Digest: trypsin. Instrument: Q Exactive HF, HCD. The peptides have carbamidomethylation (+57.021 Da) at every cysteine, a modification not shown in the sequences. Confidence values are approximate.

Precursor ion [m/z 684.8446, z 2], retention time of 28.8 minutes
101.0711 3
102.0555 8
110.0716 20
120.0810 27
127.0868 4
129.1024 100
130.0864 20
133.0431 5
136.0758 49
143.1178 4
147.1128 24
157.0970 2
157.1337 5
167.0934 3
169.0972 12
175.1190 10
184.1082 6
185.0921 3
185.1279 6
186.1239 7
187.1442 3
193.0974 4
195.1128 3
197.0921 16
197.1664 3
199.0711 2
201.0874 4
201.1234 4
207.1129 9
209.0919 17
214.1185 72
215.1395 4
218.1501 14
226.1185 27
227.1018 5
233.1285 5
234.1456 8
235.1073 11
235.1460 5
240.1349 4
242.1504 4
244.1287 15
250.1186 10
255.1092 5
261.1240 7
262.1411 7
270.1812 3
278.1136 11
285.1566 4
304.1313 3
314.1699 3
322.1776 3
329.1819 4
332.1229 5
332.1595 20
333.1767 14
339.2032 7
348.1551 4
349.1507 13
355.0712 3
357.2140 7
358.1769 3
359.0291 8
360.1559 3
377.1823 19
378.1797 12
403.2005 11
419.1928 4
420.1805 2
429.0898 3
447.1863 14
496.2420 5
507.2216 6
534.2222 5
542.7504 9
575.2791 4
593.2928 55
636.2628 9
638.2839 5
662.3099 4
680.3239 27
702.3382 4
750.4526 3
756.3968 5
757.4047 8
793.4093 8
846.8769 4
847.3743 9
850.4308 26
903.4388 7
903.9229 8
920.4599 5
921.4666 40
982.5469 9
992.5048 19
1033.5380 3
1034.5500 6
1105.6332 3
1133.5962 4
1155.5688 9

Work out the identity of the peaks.
147.1128 [y1 +K], 262.1411 [y2 +D], 333.1767 [y3 +A], 496.2420 [y4 +Y], 593.2928 [y5 +P], 680.3239 [y6 +S], 793.4093 [y7 +L], 850.4308 [y8 +G], 921.4666 [y9 +A], 992.5048 [y10 +A], 1155.5688 [y11 +Y], 214.1185 [b2 +VN], 377.1823 [b3 +Y], 129.1024 [y1-H2O], 130.0864 [y1-NH3], 244.1287 [y2-H2O], 575.2791 [y5-H2O], 662.3099 [y6-H2O], 197.0921 [b2-NH3], 360.1559 [b3-NH3], 186.1239 [a2], 157.0970 [int(SP-CO)], 185.0921 [int(SP)], 201.1234 [int(LS)], 207.1129 [int(YA-CO)], 233.1285 [int(PY-CO)], 235.1073 [int(YA)], 242.1504 [int(AGL)], 250.1186 [int(NY-CO)], 261.1240 [int(PY)], 278.1136 [int(NY)], 329.1819 [int(AGLS)], 332.1595 [int(PYA)], 348.1551 [int(SPY)], 349.1507 [int(NYA)], 419.1928 [int(SPYA)], 447.1863 [int(PYAD)], 136.0758 [immonium Y]

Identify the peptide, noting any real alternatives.
VNYAAGLSPYADK
Posterior probability: 0.99
Alternatives: n/a